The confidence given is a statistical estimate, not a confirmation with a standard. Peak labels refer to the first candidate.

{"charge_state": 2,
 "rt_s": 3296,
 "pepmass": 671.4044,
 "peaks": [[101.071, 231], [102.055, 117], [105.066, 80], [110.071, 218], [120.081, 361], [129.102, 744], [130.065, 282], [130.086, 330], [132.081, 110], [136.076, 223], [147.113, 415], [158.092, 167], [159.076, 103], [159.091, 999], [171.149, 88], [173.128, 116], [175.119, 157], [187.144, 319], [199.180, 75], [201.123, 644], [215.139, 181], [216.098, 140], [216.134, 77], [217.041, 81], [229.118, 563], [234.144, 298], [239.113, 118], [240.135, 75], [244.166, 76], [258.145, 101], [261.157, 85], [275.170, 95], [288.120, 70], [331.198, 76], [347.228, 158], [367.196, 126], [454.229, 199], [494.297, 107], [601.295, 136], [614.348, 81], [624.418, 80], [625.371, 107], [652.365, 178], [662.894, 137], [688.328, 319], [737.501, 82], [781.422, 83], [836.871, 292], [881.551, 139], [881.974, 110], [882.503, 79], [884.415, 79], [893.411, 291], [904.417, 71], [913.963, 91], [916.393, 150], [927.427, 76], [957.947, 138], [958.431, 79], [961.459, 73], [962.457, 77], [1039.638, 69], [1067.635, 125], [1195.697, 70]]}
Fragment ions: 147.113 [y1] | 275.170 [y2] | 624.418 [b6] | 737.501 [b7] | 881.551 [b9] | 1067.635 [b10] | 1195.697 [b11] | 129.102 [y1-18] | 130.086 [y1-17] | 258.145 [y2-17] | 1039.638 [a10] | 662.894 [parent-17^2] | 101.071 [imm. Q] | 159.091 [imm. W]
Best hit: RVVGVLLGSWQK (prob. 90%)
PTMs: none | Elemental formula: C62H104N18O15 | Monoisotopic mass: 1340.7929 Da | Explained intensity: 31% | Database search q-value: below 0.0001 | Protein: 26S proteasome non-ATPase regulatory subunit 7 (Psmd7, P26516) | Protein positions: 34-45 | Taxon: Mus musculus | Order not shown by the fragments: R1-L6, G8-S9

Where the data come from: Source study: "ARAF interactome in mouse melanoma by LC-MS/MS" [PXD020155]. Organism: Mus musculus. Protease for the digest: trypsin. The measurements used Q Exactive HF-X as the mass spectrometer and HCD for fragmentation.